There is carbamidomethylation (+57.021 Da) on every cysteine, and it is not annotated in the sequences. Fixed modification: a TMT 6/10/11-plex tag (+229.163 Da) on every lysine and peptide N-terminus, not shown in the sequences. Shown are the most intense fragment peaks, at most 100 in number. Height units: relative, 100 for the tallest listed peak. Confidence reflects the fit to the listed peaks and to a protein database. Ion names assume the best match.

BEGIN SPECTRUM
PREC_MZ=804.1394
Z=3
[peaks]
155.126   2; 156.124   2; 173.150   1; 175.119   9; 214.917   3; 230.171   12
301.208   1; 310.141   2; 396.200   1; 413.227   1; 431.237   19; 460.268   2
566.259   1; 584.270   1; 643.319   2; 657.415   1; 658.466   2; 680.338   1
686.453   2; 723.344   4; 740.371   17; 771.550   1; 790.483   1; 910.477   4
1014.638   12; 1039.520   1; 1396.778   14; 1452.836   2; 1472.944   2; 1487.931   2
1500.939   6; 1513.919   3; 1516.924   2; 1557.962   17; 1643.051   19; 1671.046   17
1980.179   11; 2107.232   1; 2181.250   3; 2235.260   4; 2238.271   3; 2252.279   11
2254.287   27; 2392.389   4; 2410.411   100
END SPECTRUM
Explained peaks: prec (2410.411) | y3 (431.237) | a9 (1643.051) | b8 (1557.962) | b9 (1671.046) | y6 (740.371) | y10 (1396.778) | tag ion (230.171) | b5 (1014.638) | b12 (1980.179) | y1 (175.119) | b7 (1500.939) | y6-NH3 (723.344) | y8 (910.477) | b2 (658.466) | internal PPD (310.141) | a7 (1472.944) | b6++ (686.453) | y5 (643.319) | y3-H2O (413.227) | internal PPDQQ (566.259) | b3 (771.550) | y9 (1039.520) | internal KEGI (657.415) | b1 (301.208)
Call: AKIQDKEGIPPDQQR (prob. 0.99)
Molecular formula: C97[13C]12H183N26[15N]3O31
Theoretical neutral mass: 2409.3948 Da
Precursor error: +0.6 ppm
Cleavages seen: 11 of 14
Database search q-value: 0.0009

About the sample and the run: Organism of origin: Homo sapiens. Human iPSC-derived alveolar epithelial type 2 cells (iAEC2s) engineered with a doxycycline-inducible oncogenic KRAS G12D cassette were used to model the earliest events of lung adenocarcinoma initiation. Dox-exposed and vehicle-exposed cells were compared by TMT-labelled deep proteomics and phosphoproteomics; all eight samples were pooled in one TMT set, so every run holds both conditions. Proteolysis: trypsin. The mass spectrometer was Q Exactive HF-X. Note that fragments of known charge are reported as if singly charged.